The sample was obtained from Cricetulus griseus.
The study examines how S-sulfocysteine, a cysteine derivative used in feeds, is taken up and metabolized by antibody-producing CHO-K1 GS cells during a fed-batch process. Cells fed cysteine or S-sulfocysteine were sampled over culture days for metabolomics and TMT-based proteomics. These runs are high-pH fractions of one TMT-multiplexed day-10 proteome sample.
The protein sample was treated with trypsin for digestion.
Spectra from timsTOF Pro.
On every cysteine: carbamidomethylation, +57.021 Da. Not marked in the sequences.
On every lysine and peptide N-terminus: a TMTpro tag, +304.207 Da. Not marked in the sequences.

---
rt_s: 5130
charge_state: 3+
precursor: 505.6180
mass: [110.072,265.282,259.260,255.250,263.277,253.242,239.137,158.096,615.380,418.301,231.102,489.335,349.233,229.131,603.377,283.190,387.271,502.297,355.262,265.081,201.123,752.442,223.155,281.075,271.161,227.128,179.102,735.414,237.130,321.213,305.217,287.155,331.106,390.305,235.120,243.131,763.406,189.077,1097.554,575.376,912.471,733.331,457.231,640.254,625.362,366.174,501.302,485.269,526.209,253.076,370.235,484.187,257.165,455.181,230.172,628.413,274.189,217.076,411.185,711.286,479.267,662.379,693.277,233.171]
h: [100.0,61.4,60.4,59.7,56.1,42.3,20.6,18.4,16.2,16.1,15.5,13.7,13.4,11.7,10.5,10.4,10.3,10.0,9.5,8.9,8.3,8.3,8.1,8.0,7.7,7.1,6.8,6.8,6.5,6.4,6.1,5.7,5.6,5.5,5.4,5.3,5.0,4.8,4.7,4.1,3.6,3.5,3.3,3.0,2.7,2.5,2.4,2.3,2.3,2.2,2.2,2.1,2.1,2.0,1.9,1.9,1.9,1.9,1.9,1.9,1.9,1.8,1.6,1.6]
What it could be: {"LANCHLDLVR": 0.99}
Monoisotopic mass: 1513.8360 Da | Bonds covered: 8 of 9 | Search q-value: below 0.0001 | Observed mass: 1513.832 Da | Order not fixed by the main ion series: V9-R10
Assignments:
m/z 274.189: y(2)
m/z 387.271: y(3)
m/z 502.297: y(4)
m/z 615.380: y(5)
m/z 752.442: y(6)
m/z 912.471: y(7)
m/z 1097.554: y(9)
m/z 418.301: b(1)
m/z 489.335: b(2)
m/z 603.377: b(3)
m/z 763.406: b(4)
m/z 257.165: y(2)-NH3
m/z 485.269: y(4)-NH3
m/z 735.414: y(6)-NH3
m/z 390.305: a(1)
m/z 575.376: a(3)
m/z 366.174: int. HLD
m/z 526.209: int. CHLD
m/z 110.072: immonium H